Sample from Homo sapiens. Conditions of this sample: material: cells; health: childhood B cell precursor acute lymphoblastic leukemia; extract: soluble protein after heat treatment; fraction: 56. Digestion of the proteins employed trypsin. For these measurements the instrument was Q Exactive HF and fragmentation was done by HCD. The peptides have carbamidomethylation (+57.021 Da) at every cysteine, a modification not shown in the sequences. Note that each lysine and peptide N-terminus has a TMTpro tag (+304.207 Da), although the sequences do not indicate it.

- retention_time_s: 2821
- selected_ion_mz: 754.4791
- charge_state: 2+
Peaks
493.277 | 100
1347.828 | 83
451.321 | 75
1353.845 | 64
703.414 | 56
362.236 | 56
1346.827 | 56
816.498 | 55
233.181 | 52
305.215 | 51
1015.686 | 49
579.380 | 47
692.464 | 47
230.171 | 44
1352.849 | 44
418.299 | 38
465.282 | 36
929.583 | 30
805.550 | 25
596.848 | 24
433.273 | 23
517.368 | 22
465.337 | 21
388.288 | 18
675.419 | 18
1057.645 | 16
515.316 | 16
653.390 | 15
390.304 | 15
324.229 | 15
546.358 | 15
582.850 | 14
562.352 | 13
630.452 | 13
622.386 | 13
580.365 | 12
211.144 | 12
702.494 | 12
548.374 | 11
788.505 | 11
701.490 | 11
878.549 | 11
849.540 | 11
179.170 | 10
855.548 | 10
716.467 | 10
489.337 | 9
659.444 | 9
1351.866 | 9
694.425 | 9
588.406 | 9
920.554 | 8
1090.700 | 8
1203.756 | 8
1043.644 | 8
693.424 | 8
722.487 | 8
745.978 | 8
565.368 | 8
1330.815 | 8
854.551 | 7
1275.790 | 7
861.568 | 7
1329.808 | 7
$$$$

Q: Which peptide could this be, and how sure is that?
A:
#1 GMPLLLQK (99%)

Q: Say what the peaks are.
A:
  211.144 internal PL
  305.215 cleaved tag
  324.229 internal PLL
  362.236 b1
  451.321 y1
  465.282 a2
  493.277 b2
  562.352 y2-17
  565.368 internal PLLLQ
  579.380 y2
  675.419 a4
  692.464 y3
  703.414 b4
  788.505 a5
  805.550 y4
  816.498 b5
  929.583 b6
  1015.686 y6
  1057.645 b7